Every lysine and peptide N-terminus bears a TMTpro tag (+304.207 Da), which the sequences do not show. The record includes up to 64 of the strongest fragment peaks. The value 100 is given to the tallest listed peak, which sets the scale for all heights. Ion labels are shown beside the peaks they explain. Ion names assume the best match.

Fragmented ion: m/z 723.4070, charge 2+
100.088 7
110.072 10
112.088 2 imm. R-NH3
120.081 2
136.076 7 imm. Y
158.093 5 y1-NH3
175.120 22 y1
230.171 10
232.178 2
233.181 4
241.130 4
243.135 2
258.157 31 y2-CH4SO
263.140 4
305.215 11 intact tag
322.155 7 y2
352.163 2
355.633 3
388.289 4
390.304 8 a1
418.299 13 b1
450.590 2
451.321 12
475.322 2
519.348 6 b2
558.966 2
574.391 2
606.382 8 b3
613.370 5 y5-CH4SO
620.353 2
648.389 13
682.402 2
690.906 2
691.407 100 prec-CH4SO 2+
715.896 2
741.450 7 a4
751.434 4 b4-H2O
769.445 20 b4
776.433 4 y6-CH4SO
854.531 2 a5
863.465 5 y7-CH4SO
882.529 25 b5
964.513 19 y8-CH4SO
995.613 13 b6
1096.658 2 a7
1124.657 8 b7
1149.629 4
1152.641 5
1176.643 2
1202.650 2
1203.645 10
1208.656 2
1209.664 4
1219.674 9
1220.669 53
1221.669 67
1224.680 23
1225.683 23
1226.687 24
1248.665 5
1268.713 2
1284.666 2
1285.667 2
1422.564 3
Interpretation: ITSYLLEM[+15.9949]R (confidence 99%)
Modifications: oxidation on M8
Molecular formula: C58[13C]7H109N13[15N]2O19S
Theoretical neutral mass: 1444.7920 Da
Source protein: Titin (Ttn, A2ASS6)
Location: 30366-30374
Observed mass: 1444.799 Da
Order not fixed by the main ion series: none

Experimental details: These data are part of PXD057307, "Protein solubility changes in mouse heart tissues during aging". Sample organism: Mus musculus. Sample details: material: heart tissue; fraction: 31. Digestion was done with trypsin. Instrument and fragmentation method: Q Exactive HF, HCD.